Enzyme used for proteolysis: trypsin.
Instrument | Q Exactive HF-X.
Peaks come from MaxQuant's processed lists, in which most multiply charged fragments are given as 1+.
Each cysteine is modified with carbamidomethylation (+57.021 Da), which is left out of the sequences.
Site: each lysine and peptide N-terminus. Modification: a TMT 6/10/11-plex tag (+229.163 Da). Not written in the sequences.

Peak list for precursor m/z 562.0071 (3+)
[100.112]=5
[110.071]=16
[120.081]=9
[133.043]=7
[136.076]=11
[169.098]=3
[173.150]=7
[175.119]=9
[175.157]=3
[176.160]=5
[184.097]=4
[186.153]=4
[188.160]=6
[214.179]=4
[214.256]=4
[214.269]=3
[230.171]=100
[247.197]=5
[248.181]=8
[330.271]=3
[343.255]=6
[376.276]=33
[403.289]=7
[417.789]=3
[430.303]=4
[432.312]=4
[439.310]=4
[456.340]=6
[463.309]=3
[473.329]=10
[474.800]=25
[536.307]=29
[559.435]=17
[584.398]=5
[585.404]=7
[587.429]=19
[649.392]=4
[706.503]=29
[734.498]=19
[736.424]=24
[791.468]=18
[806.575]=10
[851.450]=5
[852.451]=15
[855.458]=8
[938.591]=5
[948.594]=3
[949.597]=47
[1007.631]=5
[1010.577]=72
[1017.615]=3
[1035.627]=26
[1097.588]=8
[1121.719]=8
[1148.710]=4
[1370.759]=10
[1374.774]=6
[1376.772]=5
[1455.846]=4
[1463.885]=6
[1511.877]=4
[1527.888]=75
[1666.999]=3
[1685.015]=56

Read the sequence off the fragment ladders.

Converting the precursor at m/z 562.0071 (3+) to neutral mass gives 1682.999 Da.

y series from the C-terminal end, starting value H2O + H+ (19.018):
y1 376.276: +357.258 = K(+229.16)
y2 536.307: +160.031 = C(+57.02)
y3 649.392: +113.085 = L/I
y4 736.424: +87.032 = S
y5 851.450: +115.026 = D
y7 1097.588: +246.138 = tentatively F + V, order unknown
From the last y ion to the whole peptide (MH+): 586.42 = K(+229.16) with the terminal +229.16

b series from the N-terminal end, starting value H+ (1.007):
b1 587.429: +586.422 = K(+229.16) with the terminal +229.16
b2 734.498: +147.069 = F
b4 948.594: +214.096 = tentatively D + V, order unknown
b5 1035.627: +87.033 = S
b6 1148.710: +113.083 = L/I
Step from the final b ion to the whole peptide (MH+ - H2O): 517.29 = tentatively C(+57.02) + K(+229.16), order unknown

Joining the ladders at b 734.498 and y 851.450: 99.07 = V

The matched peptide reads KFVDSICK and has a calculated mass of 1683.000 Da. Note that the steps do not separate L from I.

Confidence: 99%
Fragment annotation: 120.081 imm(F), 133.043 imm(C(cam)), 230.171 intact tag, 376.276 y1, 474.800 b4 2+, 536.307 y2, 559.435 a1, 587.429 b1, 649.392 y3, 706.503 a2, 734.498 b2, 736.424 y4, 851.450 y5, 948.594 b4, 1007.631 a5, 1017.615 b5-H2O, 1035.627 b5, 1097.588 y7, 1148.710 b6